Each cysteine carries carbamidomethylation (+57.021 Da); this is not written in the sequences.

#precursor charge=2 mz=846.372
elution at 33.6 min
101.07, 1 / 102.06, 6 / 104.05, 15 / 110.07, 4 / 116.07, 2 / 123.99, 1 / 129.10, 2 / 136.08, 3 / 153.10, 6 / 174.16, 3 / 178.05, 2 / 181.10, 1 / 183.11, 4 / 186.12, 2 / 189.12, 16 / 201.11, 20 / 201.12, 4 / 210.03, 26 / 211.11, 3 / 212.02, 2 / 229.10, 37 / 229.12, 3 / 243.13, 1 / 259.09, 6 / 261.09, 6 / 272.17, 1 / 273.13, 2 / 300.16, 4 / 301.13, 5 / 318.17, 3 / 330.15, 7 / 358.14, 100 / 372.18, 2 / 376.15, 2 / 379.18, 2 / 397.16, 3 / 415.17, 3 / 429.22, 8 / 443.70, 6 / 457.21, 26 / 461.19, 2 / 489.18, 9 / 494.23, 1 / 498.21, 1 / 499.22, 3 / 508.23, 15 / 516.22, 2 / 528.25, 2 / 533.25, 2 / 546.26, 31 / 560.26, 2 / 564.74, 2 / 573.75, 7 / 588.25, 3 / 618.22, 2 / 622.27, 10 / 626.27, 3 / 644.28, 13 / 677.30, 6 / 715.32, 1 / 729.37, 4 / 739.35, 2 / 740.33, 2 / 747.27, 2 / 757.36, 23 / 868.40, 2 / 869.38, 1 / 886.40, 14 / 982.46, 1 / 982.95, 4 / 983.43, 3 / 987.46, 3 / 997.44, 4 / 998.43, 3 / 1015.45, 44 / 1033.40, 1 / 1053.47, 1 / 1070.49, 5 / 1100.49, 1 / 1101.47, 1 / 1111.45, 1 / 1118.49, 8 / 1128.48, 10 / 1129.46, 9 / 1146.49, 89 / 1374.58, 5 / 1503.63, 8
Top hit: HYNTQIEEMPMEVA
Assignment confidence: secure, 99%
Close rivals: none
Modifications: none; Molecular formula: C72H110N18O25S2; Calculated monoisotopic mass: 1690.7331 Da; Matched intensity: 85%; Bond coverage: 11 of 13; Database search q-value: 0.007; Neutral mass: 1690.729 Da; Specificity: one end was not made by the enzyme; Residues the ladder does not order: H1-Y2, V13-A14
Fragment annotation:
189.12: y2
318.17: y3
546.26: y5
677.30: y6
301.13: b2
415.17: b3
516.22: b4
644.28: b5
757.36: b6
886.40: b7
443.70: b7++
1015.45: b8
508.23: b8++
1146.49: b9
573.75: b9++
622.27: b10++
1374.58: b11
1503.63: b12
300.16: y3-H2O
528.25: y5-H2O
397.16: b3-H2O
498.21: b4-H2O
626.27: b5-H2O
739.35: b6-H2O
740.33: b6-NH3
868.40: b7-H2O
869.38: b7-NH3
997.44: b8-H2O
998.43: b8-NH3
499.22: b8-H2O++
1128.48: b9-H2O
1129.46: b9-NH3
564.74: b9-H2O++
273.13: a2
729.37: a6
1118.49: a9
201.11: internal-MP-CO
201.12: internal-EV-CO
211.11: internal-EV-H2O
229.10: internal-MP
229.12: internal-EV
243.13: internal-IE
259.09: internal-EE
261.09: internal-EM
358.14: internal-EMP
372.18: internal-IEE
457.21: internal-PMEV
489.18: internal-EMPM
101.07: Q immonium
102.06: E immonium
104.05: M immonium
110.07: H immonium
136.08: Y immonium

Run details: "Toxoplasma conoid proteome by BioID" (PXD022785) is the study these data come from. Taxon: Toxoplasma gondii RH. Sample details: strain: RH Δku80 TATi; material: tachyzoites; treatment: biotin; dose: 150 µM; time: 24 h; medium: ED1 medium in human foreskin fibroblasts; extract: streptavidin pulldown. Protease used: trypsin. MS/MS acquired on Q Exactive.